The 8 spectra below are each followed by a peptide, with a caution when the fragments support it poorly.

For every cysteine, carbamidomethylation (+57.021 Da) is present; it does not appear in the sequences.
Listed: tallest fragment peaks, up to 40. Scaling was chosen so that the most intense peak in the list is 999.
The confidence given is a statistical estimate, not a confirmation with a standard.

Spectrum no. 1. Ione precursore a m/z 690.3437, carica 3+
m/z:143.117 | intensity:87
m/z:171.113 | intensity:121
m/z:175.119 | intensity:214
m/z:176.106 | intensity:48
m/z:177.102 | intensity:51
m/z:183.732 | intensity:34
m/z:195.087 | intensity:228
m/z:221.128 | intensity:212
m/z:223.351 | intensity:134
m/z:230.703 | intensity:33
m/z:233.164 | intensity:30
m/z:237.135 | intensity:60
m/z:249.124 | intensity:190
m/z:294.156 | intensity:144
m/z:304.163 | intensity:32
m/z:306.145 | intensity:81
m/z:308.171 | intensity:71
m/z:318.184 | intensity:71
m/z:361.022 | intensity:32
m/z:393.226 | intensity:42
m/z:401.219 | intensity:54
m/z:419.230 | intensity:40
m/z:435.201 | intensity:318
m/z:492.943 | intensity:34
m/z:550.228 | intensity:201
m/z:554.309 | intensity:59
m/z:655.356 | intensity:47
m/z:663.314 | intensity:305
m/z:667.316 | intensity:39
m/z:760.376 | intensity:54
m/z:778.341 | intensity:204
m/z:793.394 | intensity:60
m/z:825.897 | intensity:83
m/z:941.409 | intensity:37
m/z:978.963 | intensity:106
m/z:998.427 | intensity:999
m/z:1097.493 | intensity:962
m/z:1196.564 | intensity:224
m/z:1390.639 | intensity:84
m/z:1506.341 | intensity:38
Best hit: LGFTFLGHVVGYDIDMER
Certainty: 99%
Modifications: none | Molecular formula: C95H141N23O27S | Theoretical neutral mass: 2068.0088 Da | Error: +0.2 ppm | Order not shown by the fragments: L1-G2, F5-L6
Ion assignments:
m/z:143.117 | intensity:87 | annotation:a2
m/z:171.113 | intensity:121 | annotation:b2
m/z:175.119 | intensity:214 | annotation:y1
m/z:176.106 | intensity:48 | annotation:n/a
m/z:177.102 | intensity:51 | annotation:n/a
m/z:183.732 | intensity:34 | annotation:n/a
m/z:195.087 | intensity:228 | annotation:int GH
m/z:221.128 | intensity:212 | annotation:int FT-CO
m/z:223.351 | intensity:134 | annotation:n/a
m/z:230.703 | intensity:33 | annotation:n/a
m/z:233.164 | intensity:30 | annotation:n/a
m/z:237.135 | intensity:60 | annotation:int HV
m/z:249.124 | intensity:190 | annotation:int FT
m/z:294.156 | intensity:144 | annotation:int GHV
m/z:304.163 | intensity:32 | annotation:y2
m/z:306.145 | intensity:81 | annotation:int GFT
m/z:308.171 | intensity:71 | annotation:int LGH
m/z:318.184 | intensity:71 | annotation:b3
m/z:361.022 | intensity:32 | annotation:n/a
m/z:393.226 | intensity:42 | annotation:int GHVV
m/z:401.219 | intensity:54 | annotation:b4-H2O
m/z:419.230 | intensity:40 | annotation:b4
m/z:435.201 | intensity:318 | annotation:y3
m/z:492.943 | intensity:34 | annotation:n/a
m/z:550.228 | intensity:201 | annotation:y4
m/z:554.309 | intensity:59 | annotation:n/a
m/z:655.356 | intensity:47 | annotation:n/a
m/z:663.314 | intensity:305 | annotation:y5
m/z:667.316 | intensity:39 | annotation:y11 2+
m/z:760.376 | intensity:54 | annotation:n/a
m/z:778.341 | intensity:204 | annotation:y6
m/z:793.394 | intensity:60 | annotation:n/a
m/z:825.897 | intensity:83 | annotation:y14 2+
m/z:941.409 | intensity:37 | annotation:y7
m/z:978.963 | intensity:106 | annotation:n/a
m/z:998.427 | intensity:999 | annotation:y8
m/z:1097.493 | intensity:962 | annotation:y9
m/z:1196.564 | intensity:224 | annotation:y10
m/z:1390.639 | intensity:84 | annotation:y12
m/z:1506.341 | intensity:38 | annotation:n/a

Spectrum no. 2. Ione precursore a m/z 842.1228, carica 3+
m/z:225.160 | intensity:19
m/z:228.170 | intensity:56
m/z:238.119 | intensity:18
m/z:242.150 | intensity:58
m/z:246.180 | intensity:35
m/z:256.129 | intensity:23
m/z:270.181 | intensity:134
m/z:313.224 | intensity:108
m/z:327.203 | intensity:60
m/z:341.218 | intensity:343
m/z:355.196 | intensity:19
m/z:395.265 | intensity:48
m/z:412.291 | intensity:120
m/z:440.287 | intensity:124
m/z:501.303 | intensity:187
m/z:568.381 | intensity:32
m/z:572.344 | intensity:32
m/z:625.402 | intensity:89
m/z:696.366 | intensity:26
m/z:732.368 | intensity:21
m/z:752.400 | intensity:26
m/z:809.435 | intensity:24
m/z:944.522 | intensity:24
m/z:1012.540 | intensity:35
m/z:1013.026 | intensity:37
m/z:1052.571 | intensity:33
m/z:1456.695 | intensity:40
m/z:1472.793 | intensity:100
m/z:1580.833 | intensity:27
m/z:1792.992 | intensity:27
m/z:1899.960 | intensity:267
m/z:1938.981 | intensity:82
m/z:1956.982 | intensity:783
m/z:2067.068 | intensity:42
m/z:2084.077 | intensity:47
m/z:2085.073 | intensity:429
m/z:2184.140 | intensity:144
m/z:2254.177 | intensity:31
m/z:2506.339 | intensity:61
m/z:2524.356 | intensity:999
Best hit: VGLAVKGPSAGDISRGDVICAPGTVK
Certainty: 90%
Modifications: only the fixed ones | Molecular formula: C108H186N32O35S | Theoretical neutral mass: 2523.3479 Da | Error: -0.5 ppm | Order not shown by the fragments: V1-L3, P8-D12, I13-D17, V18-I19, P22-T24, V25-K26
Ion assignments:
m/z:225.160 | intensity:19 | annotation:n/a
m/z:228.170 | intensity:56 | annotation:y2-H2O
m/z:238.119 | intensity:18 | annotation:int PSA-H2O
m/z:242.150 | intensity:58 | annotation:y5-H2O 2+
m/z:246.180 | intensity:35 | annotation:y2
m/z:256.129 | intensity:23 | annotation:int PSA
m/z:270.181 | intensity:134 | annotation:b3
m/z:313.224 | intensity:108 | annotation:a4
m/z:327.203 | intensity:60 | annotation:n/a
m/z:341.218 | intensity:343 | annotation:b4
m/z:355.196 | intensity:19 | annotation:int PGTV
m/z:395.265 | intensity:48 | annotation:n/a
m/z:412.291 | intensity:120 | annotation:a5
m/z:440.287 | intensity:124 | annotation:b5
m/z:501.303 | intensity:187 | annotation:y5
m/z:568.381 | intensity:32 | annotation:b6
m/z:572.344 | intensity:32 | annotation:y6
m/z:625.402 | intensity:89 | annotation:b7
m/z:696.366 | intensity:26 | annotation:n/a
m/z:732.368 | intensity:21 | annotation:y7
m/z:752.400 | intensity:26 | annotation:y23 3+
m/z:809.435 | intensity:24 | annotation:n/a
m/z:944.522 | intensity:24 | annotation:y9
m/z:1012.540 | intensity:35 | annotation:b21 2+
m/z:1013.026 | intensity:37 | annotation:n/a
m/z:1052.571 | intensity:33 | annotation:b12
m/z:1456.695 | intensity:40 | annotation:n/a
m/z:1472.793 | intensity:100 | annotation:y14
m/z:1580.833 | intensity:27 | annotation:b17
m/z:1792.992 | intensity:27 | annotation:b19
m/z:1899.960 | intensity:267 | annotation:y19
m/z:1938.981 | intensity:82 | annotation:y20-H2O
m/z:1956.982 | intensity:783 | annotation:y20
m/z:2067.068 | intensity:42 | annotation:y21-H2O
m/z:2084.077 | intensity:47 | annotation:n/a
m/z:2085.073 | intensity:429 | annotation:y21
m/z:2184.140 | intensity:144 | annotation:y22
m/z:2254.177 | intensity:31 | annotation:n/a
m/z:2506.339 | intensity:61 | annotation:n/a
m/z:2524.356 | intensity:999 | annotation:prec

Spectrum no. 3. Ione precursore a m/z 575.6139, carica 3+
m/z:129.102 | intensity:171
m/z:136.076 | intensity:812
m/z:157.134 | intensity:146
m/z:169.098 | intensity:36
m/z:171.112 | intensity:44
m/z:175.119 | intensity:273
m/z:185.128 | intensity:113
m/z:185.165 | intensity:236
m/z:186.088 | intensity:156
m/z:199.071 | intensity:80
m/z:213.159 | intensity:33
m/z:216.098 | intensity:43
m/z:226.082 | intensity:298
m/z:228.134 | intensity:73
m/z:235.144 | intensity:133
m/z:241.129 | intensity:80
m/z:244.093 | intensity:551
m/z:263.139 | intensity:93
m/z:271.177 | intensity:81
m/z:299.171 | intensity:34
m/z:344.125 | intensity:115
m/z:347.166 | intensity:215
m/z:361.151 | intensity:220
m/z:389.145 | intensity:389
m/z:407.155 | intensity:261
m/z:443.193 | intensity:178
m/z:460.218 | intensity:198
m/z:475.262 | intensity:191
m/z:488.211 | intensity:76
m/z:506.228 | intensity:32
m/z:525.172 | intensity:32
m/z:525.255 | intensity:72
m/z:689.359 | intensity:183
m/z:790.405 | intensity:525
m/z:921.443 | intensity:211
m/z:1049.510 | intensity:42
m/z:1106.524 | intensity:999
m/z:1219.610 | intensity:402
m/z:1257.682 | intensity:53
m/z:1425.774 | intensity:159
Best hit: ENYVIGGAMTDVKGDR
Certainty: 99%
Modifications: none | Molecular formula: C72H117N21O26S | Theoretical neutral mass: 1723.8199 Da | Error: -0.0 ppm | Order not shown by the fragments: E1-N2, G7-A8, D11-V12, G14-D15
Ion assignments:
m/z:129.102 | intensity:171 | annotation:n/a
m/z:136.076 | intensity:812 | annotation:immonium Y
m/z:157.134 | intensity:146 | annotation:n/a
m/z:169.098 | intensity:36 | annotation:n/a
m/z:171.112 | intensity:44 | annotation:int IG
m/z:175.119 | intensity:273 | annotation:y1
m/z:185.128 | intensity:113 | annotation:n/a
m/z:185.165 | intensity:236 | annotation:int VI-CO
m/z:186.088 | intensity:156 | annotation:int GGA
m/z:199.071 | intensity:80 | annotation:n/a
m/z:213.159 | intensity:33 | annotation:int VI
m/z:216.098 | intensity:43 | annotation:a2
m/z:226.082 | intensity:298 | annotation:b2-H2O
m/z:228.134 | intensity:73 | annotation:int IGG
m/z:235.144 | intensity:133 | annotation:int YV-CO
m/z:241.129 | intensity:80 | annotation:n/a
m/z:244.093 | intensity:551 | annotation:b2
m/z:263.139 | intensity:93 | annotation:int YV
m/z:271.177 | intensity:81 | annotation:n/a
m/z:299.171 | intensity:34 | annotation:int IGGA
m/z:344.125 | intensity:115 | annotation:n/a
m/z:347.166 | intensity:215 | annotation:y3
m/z:361.151 | intensity:220 | annotation:int GAMT
m/z:389.145 | intensity:389 | annotation:b3-H2O
m/z:407.155 | intensity:261 | annotation:b3
m/z:443.193 | intensity:178 | annotation:n/a
m/z:460.218 | intensity:198 | annotation:n/a
m/z:475.262 | intensity:191 | annotation:y4
m/z:488.211 | intensity:76 | annotation:b4-H2O
m/z:506.228 | intensity:32 | annotation:b4
m/z:525.172 | intensity:32 | annotation:n/a
m/z:525.255 | intensity:72 | annotation:y10 2+
m/z:689.359 | intensity:183 | annotation:y6
m/z:790.405 | intensity:525 | annotation:y7
m/z:921.443 | intensity:211 | annotation:y8
m/z:1049.510 | intensity:42 | annotation:y10
m/z:1106.524 | intensity:999 | annotation:y11
m/z:1219.610 | intensity:402 | annotation:y12
m/z:1257.682 | intensity:53 | annotation:n/a
m/z:1425.774 | intensity:159 | annotation:n/a

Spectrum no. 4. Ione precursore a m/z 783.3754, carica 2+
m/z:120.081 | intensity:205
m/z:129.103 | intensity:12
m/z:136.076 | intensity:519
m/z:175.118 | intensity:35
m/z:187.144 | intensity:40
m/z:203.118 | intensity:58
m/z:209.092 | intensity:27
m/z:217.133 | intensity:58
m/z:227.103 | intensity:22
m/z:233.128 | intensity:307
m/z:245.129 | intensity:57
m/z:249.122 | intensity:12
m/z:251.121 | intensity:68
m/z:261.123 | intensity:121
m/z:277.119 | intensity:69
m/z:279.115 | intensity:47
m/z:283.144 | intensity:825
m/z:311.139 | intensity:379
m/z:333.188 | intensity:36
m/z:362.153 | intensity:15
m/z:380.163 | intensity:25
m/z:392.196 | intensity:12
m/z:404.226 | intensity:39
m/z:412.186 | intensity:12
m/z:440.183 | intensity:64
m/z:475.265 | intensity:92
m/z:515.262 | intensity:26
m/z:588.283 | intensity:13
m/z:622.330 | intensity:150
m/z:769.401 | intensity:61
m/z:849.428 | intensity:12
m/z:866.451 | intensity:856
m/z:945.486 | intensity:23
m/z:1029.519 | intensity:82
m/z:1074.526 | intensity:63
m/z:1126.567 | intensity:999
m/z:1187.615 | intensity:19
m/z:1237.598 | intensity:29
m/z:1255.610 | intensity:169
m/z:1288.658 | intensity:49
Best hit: YFEPYPFFAASAR
Certainty: 99%
Modifications: none | Molecular formula: C78H100N16O19 | Theoretical neutral mass: 1564.7351 Da | Error: +0.8 ppm | Order not shown by the fragments: Y1-F2, S11-A12
Ion assignments:
m/z:120.081 | intensity:205 | annotation:immonium F
m/z:129.103 | intensity:12 | annotation:n/a
m/z:136.076 | intensity:519 | annotation:immonium Y
m/z:175.118 | intensity:35 | annotation:y1
m/z:187.144 | intensity:40 | annotation:n/a
m/z:203.118 | intensity:58 | annotation:n/a
m/z:209.092 | intensity:27 | annotation:int EP-H2O
m/z:217.133 | intensity:58 | annotation:int PF-CO
m/z:227.103 | intensity:22 | annotation:int EP
m/z:233.128 | intensity:307 | annotation:int PY-CO
m/z:245.129 | intensity:57 | annotation:int PF
m/z:249.122 | intensity:12 | annotation:int FE-CO
m/z:251.121 | intensity:68 | annotation:n/a
m/z:261.123 | intensity:121 | annotation:int PY
m/z:277.119 | intensity:69 | annotation:int FE
m/z:279.115 | intensity:47 | annotation:n/a
m/z:283.144 | intensity:825 | annotation:a2
m/z:311.139 | intensity:379 | annotation:b2
m/z:333.188 | intensity:36 | annotation:y3
m/z:362.153 | intensity:15 | annotation:n/a
m/z:380.163 | intensity:25 | annotation:n/a
m/z:392.196 | intensity:12 | annotation:int PFF
m/z:404.226 | intensity:39 | annotation:y4
m/z:412.186 | intensity:12 | annotation:a3
m/z:440.183 | intensity:64 | annotation:b3
m/z:475.265 | intensity:92 | annotation:y5
m/z:515.262 | intensity:26 | annotation:y9 2+
m/z:588.283 | intensity:13 | annotation:n/a
m/z:622.330 | intensity:150 | annotation:y6
m/z:769.401 | intensity:61 | annotation:y7
m/z:849.428 | intensity:12 | annotation:y8-NH3
m/z:866.451 | intensity:856 | annotation:y8
m/z:945.486 | intensity:23 | annotation:n/a
m/z:1029.519 | intensity:82 | annotation:y9
m/z:1074.526 | intensity:63 | annotation:n/a
m/z:1126.567 | intensity:999 | annotation:y10
m/z:1187.615 | intensity:19 | annotation:n/a
m/z:1237.598 | intensity:29 | annotation:y11-H2O
m/z:1255.610 | intensity:169 | annotation:y11
m/z:1288.658 | intensity:49 | annotation:n/a

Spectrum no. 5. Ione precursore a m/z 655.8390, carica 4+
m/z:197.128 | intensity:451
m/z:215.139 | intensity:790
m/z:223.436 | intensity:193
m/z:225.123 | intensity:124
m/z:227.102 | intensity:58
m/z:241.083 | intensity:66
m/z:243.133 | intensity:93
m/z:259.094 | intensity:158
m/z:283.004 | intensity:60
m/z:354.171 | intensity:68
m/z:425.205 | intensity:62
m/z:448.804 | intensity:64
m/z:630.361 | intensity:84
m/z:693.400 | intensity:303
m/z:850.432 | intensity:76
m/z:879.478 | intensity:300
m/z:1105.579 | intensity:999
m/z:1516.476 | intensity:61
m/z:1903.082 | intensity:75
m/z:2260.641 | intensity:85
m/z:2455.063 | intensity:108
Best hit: EIEEAISNPTKFGVPEWYLNRK
Certainty: 60%
Other contenders: something else (40%)
Ion assignments:
m/z:197.128 | intensity:451 | annotation:int VP
m/z:215.139 | intensity:790 | annotation:a2
m/z:223.436 | intensity:193 | annotation:n/a
m/z:225.123 | intensity:124 | annotation:b2-H2O
m/z:227.102 | intensity:58 | annotation:int PE
m/z:241.083 | intensity:66 | annotation:int EE-H2O
m/z:243.133 | intensity:93 | annotation:b2
m/z:259.094 | intensity:158 | annotation:int EE
m/z:283.004 | intensity:60 | annotation:n/a
m/z:354.171 | intensity:68 | annotation:b3-H2O
m/z:425.205 | intensity:62 | annotation:n/a
m/z:448.804 | intensity:64 | annotation:n/a
m/z:630.361 | intensity:84 | annotation:int PTKFGV
m/z:693.400 | intensity:303 | annotation:y5
m/z:850.432 | intensity:76 | annotation:n/a
m/z:879.478 | intensity:300 | annotation:y6
m/z:1105.579 | intensity:999 | annotation:y8
m/z:1516.476 | intensity:61 | annotation:n/a
m/z:1903.082 | intensity:75 | annotation:n/a
m/z:2260.641 | intensity:85 | annotation:n/a
m/z:2455.063 | intensity:108 | annotation:n/a

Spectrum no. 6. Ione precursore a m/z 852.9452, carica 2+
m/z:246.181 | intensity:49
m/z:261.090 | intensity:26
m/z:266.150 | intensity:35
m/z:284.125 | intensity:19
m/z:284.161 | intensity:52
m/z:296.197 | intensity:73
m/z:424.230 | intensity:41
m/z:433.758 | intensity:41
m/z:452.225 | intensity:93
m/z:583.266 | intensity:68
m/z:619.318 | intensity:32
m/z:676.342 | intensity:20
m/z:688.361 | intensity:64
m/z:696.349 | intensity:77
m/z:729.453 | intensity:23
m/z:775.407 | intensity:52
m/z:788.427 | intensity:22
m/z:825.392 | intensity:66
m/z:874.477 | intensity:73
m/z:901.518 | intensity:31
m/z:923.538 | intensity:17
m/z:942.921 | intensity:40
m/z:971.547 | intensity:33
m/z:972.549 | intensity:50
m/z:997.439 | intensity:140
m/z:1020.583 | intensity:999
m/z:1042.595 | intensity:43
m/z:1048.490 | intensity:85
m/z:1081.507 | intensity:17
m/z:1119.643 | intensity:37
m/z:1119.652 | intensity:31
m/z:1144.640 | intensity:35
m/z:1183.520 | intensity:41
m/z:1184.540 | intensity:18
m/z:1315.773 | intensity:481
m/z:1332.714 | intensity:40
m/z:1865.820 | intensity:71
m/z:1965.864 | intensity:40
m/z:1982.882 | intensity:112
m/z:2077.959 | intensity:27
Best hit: EMLSTTAAIVGQGLGEK
Certainty: 90%
Modifications: none | Molecular formula: C72H125N19O26S | Theoretical neutral mass: 1703.8764 Da | Error: -0.3 ppm | Order not shown by the fragments: L3-T6, A8-V10, G11-K17
Ion assignments:
m/z:246.181 | intensity:49 | annotation:n/a
m/z:261.090 | intensity:26 | annotation:b2
m/z:266.150 | intensity:35 | annotation:n/a
m/z:284.125 | intensity:19 | annotation:n/a
m/z:284.161 | intensity:52 | annotation:n/a
m/z:296.197 | intensity:73 | annotation:n/a
m/z:424.230 | intensity:41 | annotation:n/a
m/z:433.758 | intensity:41 | annotation:n/a
m/z:452.225 | intensity:93 | annotation:n/a
m/z:583.266 | intensity:68 | annotation:n/a
m/z:619.318 | intensity:32 | annotation:n/a
m/z:676.342 | intensity:20 | annotation:n/a
m/z:688.361 | intensity:64 | annotation:y7
m/z:696.349 | intensity:77 | annotation:n/a
m/z:729.453 | intensity:23 | annotation:n/a
m/z:775.407 | intensity:52 | annotation:n/a
m/z:788.427 | intensity:22 | annotation:y16 2+
m/z:825.392 | intensity:66 | annotation:n/a
m/z:874.477 | intensity:73 | annotation:n/a
m/z:901.518 | intensity:31 | annotation:n/a
m/z:923.538 | intensity:17 | annotation:n/a
m/z:942.921 | intensity:40 | annotation:n/a
m/z:971.547 | intensity:33 | annotation:y10
m/z:972.549 | intensity:50 | annotation:n/a
m/z:997.439 | intensity:140 | annotation:n/a
m/z:1020.583 | intensity:999 | annotation:n/a
m/z:1042.595 | intensity:43 | annotation:y11
m/z:1048.490 | intensity:85 | annotation:n/a
m/z:1081.507 | intensity:17 | annotation:n/a
m/z:1119.643 | intensity:37 | annotation:n/a
m/z:1119.652 | intensity:31 | annotation:n/a
m/z:1144.640 | intensity:35 | annotation:n/a
m/z:1183.520 | intensity:41 | annotation:n/a
m/z:1184.540 | intensity:18 | annotation:n/a
m/z:1315.773 | intensity:481 | annotation:n/a
m/z:1332.714 | intensity:40 | annotation:n/a
m/z:1865.820 | intensity:71 | annotation:n/a
m/z:1965.864 | intensity:40 | annotation:n/a
m/z:1982.882 | intensity:112 | annotation:n/a
m/z:2077.959 | intensity:27 | annotation:n/a

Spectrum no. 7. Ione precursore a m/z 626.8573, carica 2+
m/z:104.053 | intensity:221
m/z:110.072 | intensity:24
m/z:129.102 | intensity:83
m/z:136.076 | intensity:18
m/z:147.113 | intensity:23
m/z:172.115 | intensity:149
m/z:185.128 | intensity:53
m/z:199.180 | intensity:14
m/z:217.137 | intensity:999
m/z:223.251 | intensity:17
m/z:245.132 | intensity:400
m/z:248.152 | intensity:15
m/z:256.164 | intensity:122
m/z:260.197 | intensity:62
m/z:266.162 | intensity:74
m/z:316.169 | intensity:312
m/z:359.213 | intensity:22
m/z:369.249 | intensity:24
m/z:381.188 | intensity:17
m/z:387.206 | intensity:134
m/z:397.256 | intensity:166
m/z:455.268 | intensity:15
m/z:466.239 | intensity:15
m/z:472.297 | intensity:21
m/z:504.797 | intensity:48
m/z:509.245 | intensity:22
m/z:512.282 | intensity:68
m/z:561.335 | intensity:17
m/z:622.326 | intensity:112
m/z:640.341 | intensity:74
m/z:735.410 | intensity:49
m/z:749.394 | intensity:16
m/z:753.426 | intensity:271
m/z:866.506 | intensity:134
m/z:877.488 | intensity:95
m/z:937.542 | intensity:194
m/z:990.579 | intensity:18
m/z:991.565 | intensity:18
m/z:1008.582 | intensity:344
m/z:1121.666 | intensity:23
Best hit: MLAAILQDHKL
Certainty: 99%
Modifications: none | Molecular formula: C56H97N15O15S | Theoretical neutral mass: 1251.7009 Da | Error: -0.7 ppm | Order not shown by the fragments: K10-L11
Ion assignments:
m/z:104.053 | intensity:221 | annotation:immonium M
m/z:110.072 | intensity:24 | annotation:immonium H
m/z:129.102 | intensity:83 | annotation:n/a
m/z:136.076 | intensity:18 | annotation:n/a
m/z:147.113 | intensity:23 | annotation:n/a
m/z:172.115 | intensity:149 | annotation:n/a
m/z:185.128 | intensity:53 | annotation:int LA
m/z:199.180 | intensity:14 | annotation:n/a
m/z:217.137 | intensity:999 | annotation:a2
m/z:223.251 | intensity:17 | annotation:n/a
m/z:245.132 | intensity:400 | annotation:b2
m/z:248.152 | intensity:15 | annotation:n/a
m/z:256.164 | intensity:122 | annotation:int LAA
m/z:260.197 | intensity:62 | annotation:y2
m/z:266.162 | intensity:74 | annotation:int HK
m/z:316.169 | intensity:312 | annotation:b3
m/z:359.213 | intensity:22 | annotation:a4
m/z:369.249 | intensity:24 | annotation:int LAAI
m/z:381.188 | intensity:17 | annotation:int DHK
m/z:387.206 | intensity:134 | annotation:b4
m/z:397.256 | intensity:166 | annotation:y3
m/z:455.268 | intensity:15 | annotation:n/a
m/z:466.239 | intensity:15 | annotation:n/a
m/z:472.297 | intensity:21 | annotation:n/a
m/z:504.797 | intensity:48 | annotation:y9 2+
m/z:509.245 | intensity:22 | annotation:int QDHK
m/z:512.282 | intensity:68 | annotation:y4
m/z:561.335 | intensity:17 | annotation:y10 2+
m/z:622.326 | intensity:112 | annotation:y5-H2O
m/z:640.341 | intensity:74 | annotation:y5
m/z:735.410 | intensity:49 | annotation:y6-H2O
m/z:749.394 | intensity:16 | annotation:n/a
m/z:753.426 | intensity:271 | annotation:y6
m/z:866.506 | intensity:134 | annotation:y7
m/z:877.488 | intensity:95 | annotation:n/a
m/z:937.542 | intensity:194 | annotation:y8
m/z:990.579 | intensity:18 | annotation:y9-H2O
m/z:991.565 | intensity:18 | annotation:y9-NH3
m/z:1008.582 | intensity:344 | annotation:y9
m/z:1121.666 | intensity:23 | annotation:y10

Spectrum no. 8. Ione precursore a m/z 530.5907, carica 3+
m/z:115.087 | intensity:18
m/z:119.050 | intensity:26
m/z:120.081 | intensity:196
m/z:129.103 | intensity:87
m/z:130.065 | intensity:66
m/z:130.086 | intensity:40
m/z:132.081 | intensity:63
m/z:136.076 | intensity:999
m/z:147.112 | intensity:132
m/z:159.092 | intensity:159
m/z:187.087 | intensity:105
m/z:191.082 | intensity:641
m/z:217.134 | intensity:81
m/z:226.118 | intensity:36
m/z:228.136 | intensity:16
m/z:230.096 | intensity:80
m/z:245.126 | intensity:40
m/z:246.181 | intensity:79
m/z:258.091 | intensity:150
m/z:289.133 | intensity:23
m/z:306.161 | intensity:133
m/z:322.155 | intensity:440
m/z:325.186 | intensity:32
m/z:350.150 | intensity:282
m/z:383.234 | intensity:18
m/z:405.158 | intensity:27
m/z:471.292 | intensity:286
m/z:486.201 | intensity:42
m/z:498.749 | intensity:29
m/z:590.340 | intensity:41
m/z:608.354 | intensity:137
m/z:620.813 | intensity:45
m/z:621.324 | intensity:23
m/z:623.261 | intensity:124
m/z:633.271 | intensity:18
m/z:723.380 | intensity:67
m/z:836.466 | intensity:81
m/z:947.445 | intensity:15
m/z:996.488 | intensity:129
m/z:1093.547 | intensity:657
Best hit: YWFPCIDHPQVK
Certainty: 99%
Modifications: only the fixed ones | Molecular formula: C76H104N18O18S | Theoretical neutral mass: 1588.7497 Da | Error: +0.4 ppm | Order not shown by the fragments: Y1-W2, P9-Q10
Ion assignments:
m/z:115.087 | intensity:18 | annotation:n/a
m/z:119.050 | intensity:26 | annotation:n/a
m/z:120.081 | intensity:196 | annotation:immonium F
m/z:129.103 | intensity:87 | annotation:y1-H2O
m/z:130.065 | intensity:66 | annotation:n/a
m/z:130.086 | intensity:40 | annotation:y1-NH3
m/z:132.081 | intensity:63 | annotation:n/a
m/z:136.076 | intensity:999 | annotation:immonium Y
m/z:147.112 | intensity:132 | annotation:y1
m/z:159.092 | intensity:159 | annotation:immonium W
m/z:187.087 | intensity:105 | annotation:n/a
m/z:191.082 | intensity:641 | annotation:n/a
m/z:217.134 | intensity:81 | annotation:int FP-CO
m/z:226.118 | intensity:36 | annotation:int PQ
m/z:228.136 | intensity:16 | annotation:int QV
m/z:230.096 | intensity:80 | annotation:int PC-CO
m/z:245.126 | intensity:40 | annotation:int FP
m/z:246.181 | intensity:79 | annotation:y2
m/z:258.091 | intensity:150 | annotation:int PC
m/z:289.133 | intensity:23 | annotation:n/a
m/z:306.161 | intensity:133 | annotation:n/a
m/z:322.155 | intensity:440 | annotation:a2
m/z:325.186 | intensity:32 | annotation:int PQV
m/z:350.150 | intensity:282 | annotation:b2
m/z:383.234 | intensity:18 | annotation:n/a
m/z:405.158 | intensity:27 | annotation:int FPC
m/z:471.292 | intensity:286 | annotation:y4
m/z:486.201 | intensity:42 | annotation:int PCID
m/z:498.749 | intensity:29 | annotation:y8 2+
m/z:590.340 | intensity:41 | annotation:n/a
m/z:608.354 | intensity:137 | annotation:y5
m/z:620.813 | intensity:45 | annotation:y10 2+
m/z:621.324 | intensity:23 | annotation:n/a
m/z:623.261 | intensity:124 | annotation:int PCIDH
m/z:633.271 | intensity:18 | annotation:n/a
m/z:723.380 | intensity:67 | annotation:y6
m/z:836.466 | intensity:81 | annotation:y7
m/z:947.445 | intensity:15 | annotation:n/a
m/z:996.488 | intensity:129 | annotation:y8
m/z:1093.547 | intensity:657 | annotation:y9

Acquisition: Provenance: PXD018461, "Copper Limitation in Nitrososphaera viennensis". The sample derives from Nitrososphaera viennensis EN76. The peptides come from proteins digested with trypsin. These spectra were measured on Q Exactive Plus. Charge deconvolution was applied to those fragments whose charge was readable.